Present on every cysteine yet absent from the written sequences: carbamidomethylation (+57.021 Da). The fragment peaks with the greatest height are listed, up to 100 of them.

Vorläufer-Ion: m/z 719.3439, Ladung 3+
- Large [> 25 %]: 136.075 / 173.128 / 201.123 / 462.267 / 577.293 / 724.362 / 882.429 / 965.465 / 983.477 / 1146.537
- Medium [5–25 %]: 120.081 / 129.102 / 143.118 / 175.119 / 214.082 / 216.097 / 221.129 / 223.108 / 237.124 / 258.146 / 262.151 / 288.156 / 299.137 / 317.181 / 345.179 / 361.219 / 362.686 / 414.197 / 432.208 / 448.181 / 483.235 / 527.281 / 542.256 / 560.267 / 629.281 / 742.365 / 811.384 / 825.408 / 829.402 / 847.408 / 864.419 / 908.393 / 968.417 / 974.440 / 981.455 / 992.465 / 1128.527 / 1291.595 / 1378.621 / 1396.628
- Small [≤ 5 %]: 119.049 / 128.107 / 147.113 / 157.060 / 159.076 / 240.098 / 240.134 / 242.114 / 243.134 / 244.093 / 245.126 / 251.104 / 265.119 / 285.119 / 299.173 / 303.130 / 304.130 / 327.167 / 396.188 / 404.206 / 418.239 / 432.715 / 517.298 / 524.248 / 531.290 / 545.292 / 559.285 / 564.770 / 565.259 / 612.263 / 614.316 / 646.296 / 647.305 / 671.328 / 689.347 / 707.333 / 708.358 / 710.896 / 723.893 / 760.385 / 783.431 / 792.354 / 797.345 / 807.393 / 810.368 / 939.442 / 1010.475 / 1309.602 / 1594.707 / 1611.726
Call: TVSSGISGASYYTGTFN[Deamidated]TVSR (prob. 0.98)
Modified residues: deamidation on N17; Formula: C93H142N24O35; Precursor error: +1.4 ppm; Cleavages seen: 17 of 20; Organism: Pisum sativum; Residues whose order the peaks leave open: T1-V2, S4-G5, S7-G8
Explained peaks: 120.08 -> Imm-F, 136.08 -> Imm-Y, 159.08 -> internal AS, 173.13 -> a2, 175.12 -> y1, 201.12 -> b2, 216.10 -> internal SGA, 223.11 -> internal SY-CO, 237.12 -> internal YT-CO, 240.13 -> internal SGI-H2O, 245.13 -> y2-NH3, 251.10 -> internal SY, 258.15 -> internal SGI, 262.15 -> y2, 265.12 -> internal YT, 288.16 -> b3, 303.13 -> internal SGAS, 345.18 -> internal SSGI, 361.22 -> y3, 362.69 -> y6 2+, 404.21 -> y7-H2O 2+, 414.20 -> b5-H2O, 432.21 -> b5, 432.72 -> y8-H2O 2+, 462.27 -> y4, 483.24 -> y9-H2O 2+, 517.30 -> a6, 527.28 -> b6-H2O, 545.29 -> b6, 559.29 -> y5-H2O, 560.27 -> y5-NH3, 564.77 -> y10-H2O 2+, 565.26 -> y10-NH3 2+, 577.29 -> y5, 614.32 -> b7-H2O, 646.30 -> y11-H2O 2+, 671.33 -> b8-H2O, 689.35 -> b8, 707.33 -> y6-NH3, 724.36 -> y6, 742.37 -> b9-H2O, 760.39 -> b9, 807.39 -> y7-H2O, 825.41 -> y7, 829.40 -> b10-H2O, 847.41 -> b10, 864.42 -> y8-H2O, 882.43 -> y8, 965.47 -> y9-H2O, 983.48 -> y9, 992.47 -> b11-H2O, 1010.48 -> b11, 1128.53 -> y10-H2O, 1146.54 -> y10, 1291.60 -> y11-H2O, 1309.60 -> y11, 1378.62 -> y12-H2O, 1396.63 -> y12, 1594.71 -> y15-NH3, 1611.73 -> y15

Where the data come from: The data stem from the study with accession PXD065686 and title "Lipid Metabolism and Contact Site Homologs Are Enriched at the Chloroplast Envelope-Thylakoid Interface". Sample species: Lathyrus oleraceus. Enzyme used for proteolysis: trypsin. The experiment used Orbitrap Eclipse as its mass spectrometer.